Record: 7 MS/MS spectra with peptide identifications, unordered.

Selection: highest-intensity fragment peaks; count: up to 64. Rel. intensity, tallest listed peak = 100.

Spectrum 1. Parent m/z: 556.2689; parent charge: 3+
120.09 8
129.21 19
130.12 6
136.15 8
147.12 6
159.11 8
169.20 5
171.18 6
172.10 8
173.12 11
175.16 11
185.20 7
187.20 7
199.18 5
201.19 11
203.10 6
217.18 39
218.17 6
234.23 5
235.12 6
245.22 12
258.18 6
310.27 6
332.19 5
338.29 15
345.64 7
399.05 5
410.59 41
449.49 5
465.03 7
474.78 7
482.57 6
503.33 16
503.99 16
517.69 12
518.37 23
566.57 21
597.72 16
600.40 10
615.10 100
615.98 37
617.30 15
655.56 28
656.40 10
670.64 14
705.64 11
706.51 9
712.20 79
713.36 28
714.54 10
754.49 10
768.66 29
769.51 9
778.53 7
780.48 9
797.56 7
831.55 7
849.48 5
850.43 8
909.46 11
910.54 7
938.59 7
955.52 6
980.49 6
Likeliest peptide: MLLDSEQHPC[+125.0477]QLK, probable, 90%
From protein: Pyrroline-5-carboxylate reductase 2 (PYCR2, Q96C36)
Marked peaks: y1 = 147.12, y6 = 850.43, y9²⁺ = 597.72, y10²⁺ = 655.56, y11²⁺ = 712.20, y12²⁺ = 768.66, b2 = 245.22, a2 = 217.18

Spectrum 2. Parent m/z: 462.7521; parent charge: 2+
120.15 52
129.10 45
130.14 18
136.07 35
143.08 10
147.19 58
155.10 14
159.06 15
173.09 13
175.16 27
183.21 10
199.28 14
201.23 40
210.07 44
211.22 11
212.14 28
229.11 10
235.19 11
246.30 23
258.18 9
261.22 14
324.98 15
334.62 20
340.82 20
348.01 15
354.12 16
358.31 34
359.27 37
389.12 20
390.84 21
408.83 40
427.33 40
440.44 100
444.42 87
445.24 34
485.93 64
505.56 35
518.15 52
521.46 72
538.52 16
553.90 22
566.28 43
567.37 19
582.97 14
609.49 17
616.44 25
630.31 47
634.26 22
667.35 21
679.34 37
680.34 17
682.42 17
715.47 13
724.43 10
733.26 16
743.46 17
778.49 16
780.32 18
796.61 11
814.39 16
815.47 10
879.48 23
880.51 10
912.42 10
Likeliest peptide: C[+125.0477]SHLLVK, probable, 90%
From protein: Peptidyl-prolyl cis-trans isomerase NIMA-interacting 1 (PIN1, Q13526)
Marked peaks: y1 = 147.19, y2 = 246.30, y3 = 359.27, y5 = 609.49, b4 = 566.28, b5 = 679.34, b6 = 778.49, y1-H2O = 129.10, a1 = 201.23, b4 13C = 567.37, b5 13C = 680.34

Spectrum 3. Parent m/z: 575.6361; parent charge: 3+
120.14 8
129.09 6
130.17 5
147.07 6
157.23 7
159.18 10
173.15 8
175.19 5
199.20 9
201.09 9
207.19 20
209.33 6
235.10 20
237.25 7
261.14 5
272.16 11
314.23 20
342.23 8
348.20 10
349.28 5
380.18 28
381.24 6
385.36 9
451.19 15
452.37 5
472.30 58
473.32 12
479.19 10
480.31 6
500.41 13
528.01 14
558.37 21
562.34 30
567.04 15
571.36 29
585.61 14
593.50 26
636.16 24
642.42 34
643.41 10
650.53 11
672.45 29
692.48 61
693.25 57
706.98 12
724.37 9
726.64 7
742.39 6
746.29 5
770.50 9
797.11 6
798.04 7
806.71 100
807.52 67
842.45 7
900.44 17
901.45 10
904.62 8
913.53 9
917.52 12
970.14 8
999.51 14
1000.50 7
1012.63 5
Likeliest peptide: IC[+125.0477]LTDHFKPLWAR, probable, 90%
From protein: Ubiquitin-fold modifier-conjugating enzyme 1 (UFC1, Q9Y3C8)
Marked peaks: y1 = 175.19, y5 = 642.42, y6 = 770.50, y7 = 917.52, y8²⁺ = 528.01, y9²⁺ = 585.61, y10²⁺ = 636.16, y11²⁺ = 692.48, y12²⁺ = 806.71, b2 = 342.23, y1-H2O = 157.23, a2 = 314.23, immonium F = 120.14, immonium W = 159.18, y5 13C = 643.41

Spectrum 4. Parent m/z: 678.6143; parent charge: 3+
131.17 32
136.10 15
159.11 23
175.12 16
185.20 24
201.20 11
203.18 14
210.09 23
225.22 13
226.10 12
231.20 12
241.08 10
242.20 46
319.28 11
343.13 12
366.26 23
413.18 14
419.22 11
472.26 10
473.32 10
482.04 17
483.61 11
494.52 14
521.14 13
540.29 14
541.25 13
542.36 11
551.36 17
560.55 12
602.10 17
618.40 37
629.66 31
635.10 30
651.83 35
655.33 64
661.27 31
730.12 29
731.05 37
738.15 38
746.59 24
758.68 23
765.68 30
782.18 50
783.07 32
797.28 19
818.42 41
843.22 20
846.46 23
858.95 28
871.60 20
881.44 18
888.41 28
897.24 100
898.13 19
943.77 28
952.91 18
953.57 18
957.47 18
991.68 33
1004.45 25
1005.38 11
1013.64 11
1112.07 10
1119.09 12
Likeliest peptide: LQTEAQEDDWYDC[+125.0477]HR, probable, 90%
From protein: Probable ATP-dependent RNA helicase DDX20 (DDX20, Q9UHI6)
Marked peaks: y1 = 175.12, y3 = 540.29, y4 = 655.33, y5 = 818.42, y6 = 1004.45, y7²⁺ = 560.55, y10²⁺ = 746.59, y11²⁺ = 782.18, y12²⁺ = 846.46, y13²⁺ = 897.24, b2 = 242.20, b3 = 343.13, b4 = 472.26, b2-NH3 = 225.22, immonium Y = 136.10, immonium W = 159.11, y6 13C = 1005.38

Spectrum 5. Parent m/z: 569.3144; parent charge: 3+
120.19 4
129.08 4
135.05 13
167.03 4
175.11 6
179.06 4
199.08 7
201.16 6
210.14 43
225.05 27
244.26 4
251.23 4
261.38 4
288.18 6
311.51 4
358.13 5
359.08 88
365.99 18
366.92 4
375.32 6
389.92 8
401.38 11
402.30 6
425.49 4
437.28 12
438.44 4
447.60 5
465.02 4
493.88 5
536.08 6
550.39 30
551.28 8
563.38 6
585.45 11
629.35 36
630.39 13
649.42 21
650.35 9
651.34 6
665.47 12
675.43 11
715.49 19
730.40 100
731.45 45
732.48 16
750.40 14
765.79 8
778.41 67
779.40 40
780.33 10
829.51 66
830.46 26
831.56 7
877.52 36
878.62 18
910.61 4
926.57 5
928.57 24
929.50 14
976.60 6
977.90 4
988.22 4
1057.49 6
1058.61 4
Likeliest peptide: LHDAIVEVVTC[+125.0477]LLR, probable, 90%
From protein: Dynamin-1-like protein (DNM1L, O00429)
Marked peaks: y1 = 175.11, y2 = 288.18, y3 = 401.38, y3²⁺ = 201.16, y4 = 629.35, y5 = 730.40, y5²⁺ = 365.99, y6 = 829.51, y7 = 928.57, y7²⁺ = 465.02, y8 = 1057.49, b2 = 251.23, b4 = 437.28, b5 = 550.39, b6 = 649.42, b7 = 778.41, b7²⁺ = 389.92, b8 = 877.52, b9 = 976.60, b4 13C = 438.44, b5 13C = 551.28, y4 13C = 630.39, b6 13C = 650.35, y5 13C = 731.45, b7 13C = 779.40, y6 13C = 830.46, b8 13C = 878.62, y7 13C = 929.50, y8 13C = 1058.61

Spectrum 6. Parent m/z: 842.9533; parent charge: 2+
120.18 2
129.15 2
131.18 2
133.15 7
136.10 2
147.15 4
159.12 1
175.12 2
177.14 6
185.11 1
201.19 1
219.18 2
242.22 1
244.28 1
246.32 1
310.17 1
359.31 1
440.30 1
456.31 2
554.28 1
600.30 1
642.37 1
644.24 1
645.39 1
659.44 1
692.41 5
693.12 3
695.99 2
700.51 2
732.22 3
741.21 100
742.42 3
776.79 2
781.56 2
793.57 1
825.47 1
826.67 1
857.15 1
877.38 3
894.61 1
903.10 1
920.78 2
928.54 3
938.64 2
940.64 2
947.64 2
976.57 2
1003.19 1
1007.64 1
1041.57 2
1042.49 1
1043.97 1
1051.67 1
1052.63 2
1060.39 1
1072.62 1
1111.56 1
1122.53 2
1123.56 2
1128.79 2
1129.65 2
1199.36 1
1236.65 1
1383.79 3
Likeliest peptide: GFPPSASLC[+125.0477]LLDLVK, probable, 90%
From protein: DNA-dependent protein kinase catalytic subunit (PRKDC, P78527)
Marked peaks: y1 = 147.15, y7 = 928.54, y8 = 1041.57, y12 = 1383.79, y12²⁺ = 692.41, y13²⁺ = 741.21, a2 = 177.14, immonium F = 120.18, y8 13C = 1042.49

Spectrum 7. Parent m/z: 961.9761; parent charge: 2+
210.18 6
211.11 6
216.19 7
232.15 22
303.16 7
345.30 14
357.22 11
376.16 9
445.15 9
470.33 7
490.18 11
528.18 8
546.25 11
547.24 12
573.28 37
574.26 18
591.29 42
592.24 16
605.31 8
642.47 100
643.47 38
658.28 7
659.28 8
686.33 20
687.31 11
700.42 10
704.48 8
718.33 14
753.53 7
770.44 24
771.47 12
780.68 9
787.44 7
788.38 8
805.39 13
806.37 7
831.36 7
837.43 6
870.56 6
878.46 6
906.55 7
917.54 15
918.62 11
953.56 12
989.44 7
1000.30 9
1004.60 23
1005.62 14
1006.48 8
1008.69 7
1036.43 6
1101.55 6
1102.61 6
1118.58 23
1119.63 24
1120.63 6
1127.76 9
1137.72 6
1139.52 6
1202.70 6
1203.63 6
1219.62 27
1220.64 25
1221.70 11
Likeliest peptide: C[+125.0477]FNTLTNSFQPSLLGR, probable, 90%
From protein: Double-stranded RNA-specific adenosine deaminase (ADAR, P55265)
Marked peaks: y2 = 232.15, y3 = 345.30, y6 = 642.47, y7 = 770.44, y8 = 917.54, y9 = 1004.60, y10 = 1118.58, y11 = 1219.62, b2 = 376.16, b3 = 490.18, b4 = 591.29, b6 = 805.39, b8 = 1006.48, y7-NH3 = 753.53, y10-NH3 = 1101.55, y11-NH3 = 1202.70, b4-H2O = 573.28, b5-H2O = 686.33, b6-H2O = 787.44, b6-NH3 = 788.38, b8-NH3 = 989.44, b4 13C = 592.24, y6 13C = 643.47, y7 13C = 771.47, b6 13C = 806.37, y8 13C = 918.62, y9 13C = 1005.62, y11 13C = 1220.64

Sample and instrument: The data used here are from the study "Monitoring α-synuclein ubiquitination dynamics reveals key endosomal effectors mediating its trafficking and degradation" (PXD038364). The sample is from Homo sapiens. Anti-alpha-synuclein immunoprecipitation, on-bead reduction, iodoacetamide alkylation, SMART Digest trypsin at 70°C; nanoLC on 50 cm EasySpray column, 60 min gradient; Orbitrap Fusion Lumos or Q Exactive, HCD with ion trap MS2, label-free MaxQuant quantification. Proteins were digested with trypsin. Expect fragment mass errors of up to 0.5 m/z.